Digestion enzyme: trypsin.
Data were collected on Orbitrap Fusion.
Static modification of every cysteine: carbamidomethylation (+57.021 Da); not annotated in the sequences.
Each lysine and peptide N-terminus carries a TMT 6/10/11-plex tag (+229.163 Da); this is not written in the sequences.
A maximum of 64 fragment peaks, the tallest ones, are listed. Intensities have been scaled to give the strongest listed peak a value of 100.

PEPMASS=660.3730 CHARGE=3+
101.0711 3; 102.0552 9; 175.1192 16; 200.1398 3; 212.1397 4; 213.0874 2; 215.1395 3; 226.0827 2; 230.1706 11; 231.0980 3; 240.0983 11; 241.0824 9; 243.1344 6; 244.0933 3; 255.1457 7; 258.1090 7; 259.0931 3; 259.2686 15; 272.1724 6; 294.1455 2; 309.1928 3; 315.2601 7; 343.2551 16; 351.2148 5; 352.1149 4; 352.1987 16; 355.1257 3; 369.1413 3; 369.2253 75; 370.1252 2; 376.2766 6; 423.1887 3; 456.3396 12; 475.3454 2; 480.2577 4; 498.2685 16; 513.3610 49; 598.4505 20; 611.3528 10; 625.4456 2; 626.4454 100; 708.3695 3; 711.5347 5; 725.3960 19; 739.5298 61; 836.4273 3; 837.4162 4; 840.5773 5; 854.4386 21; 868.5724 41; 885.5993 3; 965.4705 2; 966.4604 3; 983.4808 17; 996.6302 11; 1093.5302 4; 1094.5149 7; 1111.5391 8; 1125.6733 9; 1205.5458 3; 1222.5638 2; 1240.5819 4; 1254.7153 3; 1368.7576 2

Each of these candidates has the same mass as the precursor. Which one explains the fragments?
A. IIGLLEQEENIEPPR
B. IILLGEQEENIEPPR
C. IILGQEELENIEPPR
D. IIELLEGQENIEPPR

A
For the b and y ions, the match counts are 20 for A, 18 for B, 13 for C and 12 for D.

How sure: high, 99%
Annotated peaks: y1 (175.1192) | y2 (272.1724) | y3 (369.2253) | y4 (498.2685) | y5 (611.3528) | y6 (725.3960) | y7 (854.4386) | y8 (983.4808) | y9 (1111.5391) | y10 (1240.5819) | b1 (343.2551) | b2 (456.3396) | b3 (513.3610) | b4 (626.4454) | b5 (739.5298) | b6 (868.5724) | b7 (996.6302) | b8 (1125.6733) | b9 (1254.7153) | b10 (1368.7576) | y2-NH3 (255.1457) | y3-H2O (351.2148) | y3-NH3 (352.1987) | y4-H2O (480.2577) | y6-NH3 (708.3695) | y7-H2O (836.4273) | y7-NH3 (837.4162) | y8-H2O (965.4705) | y8-NH3 (966.4604) | y9-H2O (1093.5302) | y9-NH3 (1094.5149) | y10-H2O (1222.5638) | a1 (315.2601) | a4 (598.4505) | a5 (711.5347) | a6 (840.5773) | internal LE-CO (215.1395) | internal EN-H2O (226.0827) | internal EE-CO (231.0980) | internal EQ-H2O (240.0983) | internal EE-H2O (241.0824) | internal LE (243.1344) | internal EN (244.0933) | internal EQ (258.1090) | internal EE (259.0931) | imm(Q) (101.0711) | imm(E) (102.0552) | whole tag (230.1706)